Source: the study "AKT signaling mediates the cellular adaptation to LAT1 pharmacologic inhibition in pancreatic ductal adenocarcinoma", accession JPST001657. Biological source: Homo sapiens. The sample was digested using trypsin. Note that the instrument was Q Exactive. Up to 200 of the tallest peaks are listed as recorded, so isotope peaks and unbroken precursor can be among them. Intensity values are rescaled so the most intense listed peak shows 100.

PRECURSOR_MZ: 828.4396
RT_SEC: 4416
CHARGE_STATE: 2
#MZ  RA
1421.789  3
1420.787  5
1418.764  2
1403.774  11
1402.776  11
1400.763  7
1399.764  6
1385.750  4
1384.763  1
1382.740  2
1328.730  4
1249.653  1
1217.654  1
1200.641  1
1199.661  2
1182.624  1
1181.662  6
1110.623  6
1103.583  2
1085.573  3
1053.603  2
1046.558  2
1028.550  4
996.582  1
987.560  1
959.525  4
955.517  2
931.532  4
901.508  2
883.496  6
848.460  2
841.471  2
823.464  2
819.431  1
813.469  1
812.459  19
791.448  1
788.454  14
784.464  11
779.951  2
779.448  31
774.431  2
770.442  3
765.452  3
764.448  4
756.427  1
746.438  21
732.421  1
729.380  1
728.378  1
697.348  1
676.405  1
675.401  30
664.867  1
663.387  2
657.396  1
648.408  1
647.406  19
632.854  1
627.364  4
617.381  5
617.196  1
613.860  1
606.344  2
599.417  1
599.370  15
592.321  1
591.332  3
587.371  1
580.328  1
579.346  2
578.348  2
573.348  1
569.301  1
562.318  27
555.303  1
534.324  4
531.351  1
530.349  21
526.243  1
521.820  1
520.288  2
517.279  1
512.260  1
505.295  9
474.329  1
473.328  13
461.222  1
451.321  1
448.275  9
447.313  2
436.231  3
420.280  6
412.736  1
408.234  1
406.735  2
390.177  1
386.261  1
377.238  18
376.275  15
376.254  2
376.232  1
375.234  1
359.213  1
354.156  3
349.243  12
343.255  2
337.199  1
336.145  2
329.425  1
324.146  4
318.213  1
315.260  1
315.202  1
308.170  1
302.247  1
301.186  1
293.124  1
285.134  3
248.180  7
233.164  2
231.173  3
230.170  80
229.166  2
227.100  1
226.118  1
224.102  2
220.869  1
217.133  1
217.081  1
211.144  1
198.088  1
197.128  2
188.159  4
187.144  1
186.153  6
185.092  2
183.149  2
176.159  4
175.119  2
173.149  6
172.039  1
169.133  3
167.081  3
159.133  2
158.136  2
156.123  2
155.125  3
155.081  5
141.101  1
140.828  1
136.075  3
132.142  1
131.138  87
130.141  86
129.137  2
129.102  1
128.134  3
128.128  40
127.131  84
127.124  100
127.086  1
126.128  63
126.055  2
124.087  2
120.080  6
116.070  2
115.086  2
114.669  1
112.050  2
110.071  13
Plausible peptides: {"[TMT6plex]-FAGGLHFS[Phospho]GPK[TMT6plex]": "secure, 99%"}
Modifications: a TMT 6/10/11-plex tag on the N-terminus, phosphorylation on S8 and a TMT 6/10/11-plex tag on K11
Mass error: +0.5 ppm
Explained intensity: 78%
Bond coverage: 10 of 10
Source protein: Neuroblast differentiation-associated protein AHNAK (AHNAK, Q09666)
Protein positions: 5613-5623
Protein's organism: Homo sapiens
Ions assigned:
110.071  imm(H)
120.080  imm(F)
126.128  tag reporter
127.086  int GP-CO
127.124  tag reporter
127.131  tag reporter
128.128  tag reporter
128.134  tag reporter
129.137  tag reporter
130.141  tag reporter
131.138  tag reporter
132.142  tag reporter+i
155.081  int GP
230.170  intact tag
231.173  intact tag+i
285.134  int HF
308.170  int GLH
349.243  a1
376.275  y1
377.238  b1
406.735  b6(2+)
420.280  a2
448.275  b2
473.328  y2
474.329  y2+i
505.295  b3
530.349  y3
531.351  y3+i
534.324  a4
562.318  b4
591.332  y10-H3PO4(2+)
599.370  y4-H3PO4
647.406  a5
648.408  a5+i
657.396  b5-H2O
675.401  b5
676.405  b5+i
697.348  y4
746.438  y5-H3PO4
779.448  p-H3PO4(2+)
779.951  p-H3PO4(2+)+i
784.464  a6
812.459  b6
813.469  b6+i
819.431  p-H2O(2+)
883.496  y6-H3PO4
931.532  a7
959.525  b7
996.582  y7-H3PO4
1028.550  b8-H3PO4
1053.603  y8-H3PO4
1085.573  b9-H3PO4
1110.623  y9-H3PO4
1181.662  y10-H3PO4
1182.624  b10-H3PO4